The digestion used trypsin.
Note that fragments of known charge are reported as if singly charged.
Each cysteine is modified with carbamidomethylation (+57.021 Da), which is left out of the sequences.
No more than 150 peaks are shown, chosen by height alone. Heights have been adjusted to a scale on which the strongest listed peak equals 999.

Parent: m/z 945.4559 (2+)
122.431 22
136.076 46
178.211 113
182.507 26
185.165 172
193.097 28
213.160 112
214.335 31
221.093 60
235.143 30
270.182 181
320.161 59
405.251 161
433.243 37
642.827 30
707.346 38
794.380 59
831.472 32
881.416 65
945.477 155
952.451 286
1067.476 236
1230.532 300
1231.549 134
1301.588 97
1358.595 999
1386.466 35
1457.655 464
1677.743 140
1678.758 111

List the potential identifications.
1) VIGYVGAYDASSSFGGPSR: firm, 99%

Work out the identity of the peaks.
| m/z | ion |
|---|---|
| 136.076 | imm(Y) |
| 185.165 | a2 |
| 193.097 | int. GY-28 |
| 213.160 | b2 |
| 221.093 | int. GY |
| 270.182 | b3 |
| 320.161 | int. GYV |
| 405.251 | a4 |
| 433.243 | b4 |
| 707.346 | y7 |
| 794.380 | y8 |
| 881.416 | y9 |
| 952.451 | y10 |
| 1067.476 | y11 |
| 1230.532 | y12 |
| 1301.588 | y13 |
| 1358.595 | y14 |
| 1457.655 | y15 |
| 1677.743 | y17 |
| 1678.758 | y17+i |